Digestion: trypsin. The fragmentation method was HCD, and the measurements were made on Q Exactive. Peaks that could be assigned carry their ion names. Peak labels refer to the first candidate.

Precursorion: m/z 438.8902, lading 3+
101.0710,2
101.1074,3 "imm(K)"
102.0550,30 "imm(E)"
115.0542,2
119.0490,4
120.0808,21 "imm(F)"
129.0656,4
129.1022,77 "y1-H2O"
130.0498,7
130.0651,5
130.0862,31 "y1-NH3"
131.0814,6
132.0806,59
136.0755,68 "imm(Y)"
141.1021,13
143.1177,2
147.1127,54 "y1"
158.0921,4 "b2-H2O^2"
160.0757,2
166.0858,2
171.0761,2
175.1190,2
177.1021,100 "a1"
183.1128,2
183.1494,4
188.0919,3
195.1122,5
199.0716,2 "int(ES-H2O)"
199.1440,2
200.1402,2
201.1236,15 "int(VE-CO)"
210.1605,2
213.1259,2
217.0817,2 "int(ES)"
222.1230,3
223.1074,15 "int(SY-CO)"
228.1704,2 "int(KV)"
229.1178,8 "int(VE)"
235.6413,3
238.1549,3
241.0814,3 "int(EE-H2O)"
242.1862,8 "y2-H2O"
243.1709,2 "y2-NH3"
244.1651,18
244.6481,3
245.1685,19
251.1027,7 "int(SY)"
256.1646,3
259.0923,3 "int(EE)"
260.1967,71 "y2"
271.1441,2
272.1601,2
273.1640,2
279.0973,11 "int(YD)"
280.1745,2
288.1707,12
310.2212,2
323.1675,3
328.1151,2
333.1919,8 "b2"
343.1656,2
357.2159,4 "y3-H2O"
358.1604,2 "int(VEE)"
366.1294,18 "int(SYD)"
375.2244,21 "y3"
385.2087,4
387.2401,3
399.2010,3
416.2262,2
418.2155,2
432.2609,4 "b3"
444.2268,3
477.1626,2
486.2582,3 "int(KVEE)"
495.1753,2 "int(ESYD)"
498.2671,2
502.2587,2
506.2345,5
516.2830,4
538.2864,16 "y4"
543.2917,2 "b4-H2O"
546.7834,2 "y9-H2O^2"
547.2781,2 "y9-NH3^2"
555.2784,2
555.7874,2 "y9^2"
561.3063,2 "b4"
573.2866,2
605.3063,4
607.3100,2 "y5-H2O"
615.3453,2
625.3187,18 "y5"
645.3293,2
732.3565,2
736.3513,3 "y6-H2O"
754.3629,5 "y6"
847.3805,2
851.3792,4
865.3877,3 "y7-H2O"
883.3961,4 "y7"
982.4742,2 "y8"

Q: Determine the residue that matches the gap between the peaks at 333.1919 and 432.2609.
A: The distance between the peaks is 99.0690, which fits the residue mass of valine (V), 99.0684.

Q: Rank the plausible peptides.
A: [Carbamidomethyl]-FKVEESYDLK
Posterior probability: 90%

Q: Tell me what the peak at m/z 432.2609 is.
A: m/z 432.2609 is b3: the first 3 residues (FKV), charge 1+.

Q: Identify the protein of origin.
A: Serpin B3 (SERPINB3, P29508), residues 287 to 296.

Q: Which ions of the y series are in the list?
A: y1, y2, y3, y4, y5, y6, y7, y8 and y9.

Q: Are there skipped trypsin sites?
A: The missed-cleavage count is 1, with no cut after K2.